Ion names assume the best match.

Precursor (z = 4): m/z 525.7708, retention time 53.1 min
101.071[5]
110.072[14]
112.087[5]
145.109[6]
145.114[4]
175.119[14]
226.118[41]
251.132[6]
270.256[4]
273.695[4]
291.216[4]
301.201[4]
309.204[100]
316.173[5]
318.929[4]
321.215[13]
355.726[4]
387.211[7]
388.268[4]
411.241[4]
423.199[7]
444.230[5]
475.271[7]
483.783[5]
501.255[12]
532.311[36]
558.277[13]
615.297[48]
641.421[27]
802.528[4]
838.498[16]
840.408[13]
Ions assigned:
y1: 175.119
y4: 641.421
y4^2: 321.215
b2: 316.173
b3: 387.211
b4: 444.230
b5: 501.255
b6: 558.277
b7: 615.297
b9: 840.408
y5-H3PO4^2: 355.726
y6-H3PO4: 838.498
y7-H3PO4^2: 483.783
y8-H3PO4^2: 532.311
int. PQ: 226.118
imm. Q: 101.071
imm. R-NH3: 112.087
intact tag: 145.109
Interpretation: [+144.1021]-GNAGGGGPQVPQQS[+79.9663]PPK[+144.1021]R
Assignment confidence: confident
Chemical formula: C80[13C]6H143N28[15N]2O29P
Error: +1.1 ppm
Matched intensity: 62%
Bonds covered: 9 of 17
Protein's organism: Mus musculus
Measured neutral mass: 2099.054 Da
Residues the ladder does not order: G1-N2, P8-Q9, V10-S14, P15-K17

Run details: Sample organism: Mus musculus. Recorded for this sample: material: primary astrocytes; extract: singly phosphorylated peptides; fraction: 2. The protease here was trypsin. Spectra from Q Exactive.